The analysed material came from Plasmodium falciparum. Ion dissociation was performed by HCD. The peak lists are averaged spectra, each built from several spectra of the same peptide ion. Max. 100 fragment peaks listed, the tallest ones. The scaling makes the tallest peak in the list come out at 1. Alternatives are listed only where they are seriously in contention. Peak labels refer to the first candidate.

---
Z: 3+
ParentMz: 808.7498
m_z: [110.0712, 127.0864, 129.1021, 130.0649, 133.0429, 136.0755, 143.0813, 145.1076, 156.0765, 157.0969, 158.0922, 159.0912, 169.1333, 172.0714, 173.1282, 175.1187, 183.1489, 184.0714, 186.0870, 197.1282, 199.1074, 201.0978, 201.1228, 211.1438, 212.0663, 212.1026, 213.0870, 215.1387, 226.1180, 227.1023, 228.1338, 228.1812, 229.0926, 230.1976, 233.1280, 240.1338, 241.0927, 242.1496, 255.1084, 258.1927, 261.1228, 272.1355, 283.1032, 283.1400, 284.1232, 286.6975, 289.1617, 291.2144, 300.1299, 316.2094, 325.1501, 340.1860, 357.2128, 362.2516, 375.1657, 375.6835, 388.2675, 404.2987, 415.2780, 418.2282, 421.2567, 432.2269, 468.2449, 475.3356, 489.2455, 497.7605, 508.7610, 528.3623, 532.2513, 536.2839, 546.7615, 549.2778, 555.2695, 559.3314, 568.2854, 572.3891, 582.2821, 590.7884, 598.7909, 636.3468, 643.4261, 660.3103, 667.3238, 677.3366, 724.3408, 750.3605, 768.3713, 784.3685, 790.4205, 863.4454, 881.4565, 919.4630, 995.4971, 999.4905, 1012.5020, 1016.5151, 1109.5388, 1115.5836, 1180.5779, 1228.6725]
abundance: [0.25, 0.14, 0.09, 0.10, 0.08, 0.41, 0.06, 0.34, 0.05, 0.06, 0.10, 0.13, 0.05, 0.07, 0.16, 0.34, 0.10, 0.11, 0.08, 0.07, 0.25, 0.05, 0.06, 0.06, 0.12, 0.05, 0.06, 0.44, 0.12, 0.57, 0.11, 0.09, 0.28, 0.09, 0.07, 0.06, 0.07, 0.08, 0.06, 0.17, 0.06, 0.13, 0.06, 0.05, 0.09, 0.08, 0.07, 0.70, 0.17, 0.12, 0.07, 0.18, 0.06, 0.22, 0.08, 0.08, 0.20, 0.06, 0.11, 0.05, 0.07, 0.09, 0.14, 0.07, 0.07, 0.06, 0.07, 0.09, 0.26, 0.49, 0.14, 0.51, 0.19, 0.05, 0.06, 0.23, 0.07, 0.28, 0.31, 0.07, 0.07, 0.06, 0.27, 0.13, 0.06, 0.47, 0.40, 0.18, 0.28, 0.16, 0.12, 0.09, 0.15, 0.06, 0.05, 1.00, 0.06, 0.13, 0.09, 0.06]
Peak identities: y1+ at 175.1187, y2+ at 289.1617, y4+ at 549.2778, y5+ at 677.3366, y6+ at 790.4205, y7+ at 919.4630, b1+ at 258.1927, b2+ at 421.2567, b3+ at 536.2839, b4+ at 667.3238, b5+ at 768.3713, b6+ at 881.4565, b7+ at 995.4971, b8+ at 1109.5388, b9+ at 1180.5779, y1-NH3+ at 158.0922, y2-NH3+ at 272.1355, y4-NH3+ at 532.2513, y5-NH3+ at 660.3103, b5-H2O+ at 750.3605, b6-H2O+ at 863.4454, a1+ at 230.1976, NNA internal at 300.1299, PYN internal at 375.1657, EIQP internal at 468.2449, imm. Y at 136.0755, whole tag at 145.1076
Plausible peptides: {"[iTRAQ4plex]-IYDMTINNALVP[Oxidation]EIQPYNR": "60%", "[iTRAQ4plex]-IYDM[Oxidation]TINNALVPEIQPYNR": "40%"}
From protein: High molecular weight rhoptry protein 2 (RhopH2, C0H571); Organism: Plasmodium falciparum